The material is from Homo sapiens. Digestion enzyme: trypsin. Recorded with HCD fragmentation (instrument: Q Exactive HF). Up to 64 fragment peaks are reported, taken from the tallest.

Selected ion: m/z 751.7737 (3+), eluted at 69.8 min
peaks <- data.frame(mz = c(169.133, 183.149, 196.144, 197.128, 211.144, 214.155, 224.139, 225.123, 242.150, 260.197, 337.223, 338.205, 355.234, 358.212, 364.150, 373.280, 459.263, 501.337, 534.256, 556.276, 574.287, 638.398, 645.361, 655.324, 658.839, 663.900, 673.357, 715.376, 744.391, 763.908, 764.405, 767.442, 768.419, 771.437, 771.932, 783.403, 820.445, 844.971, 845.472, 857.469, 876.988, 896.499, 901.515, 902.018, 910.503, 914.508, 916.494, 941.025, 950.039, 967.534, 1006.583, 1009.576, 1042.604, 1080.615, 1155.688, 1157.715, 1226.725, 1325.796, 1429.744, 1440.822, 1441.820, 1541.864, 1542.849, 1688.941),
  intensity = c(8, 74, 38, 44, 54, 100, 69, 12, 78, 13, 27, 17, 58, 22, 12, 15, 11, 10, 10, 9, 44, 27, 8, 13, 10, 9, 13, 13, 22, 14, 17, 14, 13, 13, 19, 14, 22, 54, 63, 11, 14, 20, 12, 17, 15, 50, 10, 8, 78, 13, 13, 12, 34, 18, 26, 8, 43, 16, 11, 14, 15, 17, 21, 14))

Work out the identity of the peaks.
m/z 260.197: y2+
m/z 373.280: y3+
m/z 501.337: y4+
m/z 638.398: y5+
m/z 767.442: y6+
m/z 914.508: y7+
m/z 1042.604: y8+
m/z 1155.688: y9+
m/z 1226.725: y10+
m/z 1325.796: y11+
m/z 1440.822: y12+
m/z 1541.864: y13+
m/z 771.437: y13++
m/z 1688.941: y14+
m/z 844.971: y14++
m/z 901.515: y15++
m/z 950.039: y16++
m/z 1006.583: y17++
m/z 242.150: b2+
m/z 355.234: b3+
m/z 876.988: b15++
m/z 941.025: b16++
m/z 896.499: y7-H2O+
m/z 224.139: b2-H2O+
m/z 225.123: b2-NH3+
m/z 337.223: b3-H2O+
m/z 338.205: b3-NH3+
m/z 910.503: b8-H2O+
m/z 1009.576: b9-H2O+
m/z 1080.615: b10-H2O+
m/z 214.155: a2+
m/z 183.149: int. IP-CO
m/z 211.144: int. IP
m/z 358.212: int. PIF
m/z 364.150: int. FTD
m/z 459.263: int. PIFT
m/z 574.287: int. PIFTD
m/z 673.357: int. PIFTDV
m/z 771.932: y13++ iso1
m/z 845.472: y14++ iso1
m/z 902.018: y15++ iso1
m/z 1441.820: y12+ iso1

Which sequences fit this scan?
QLIPIFTDVALKFEHQLIK (prob. 99%)

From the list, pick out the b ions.
b2, b3, b15 and b16.

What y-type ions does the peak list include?
y2, y3, y4, y5, y6, y7, y8, y9, y10, y11, y12, y13, y14, y15, y16 and y17.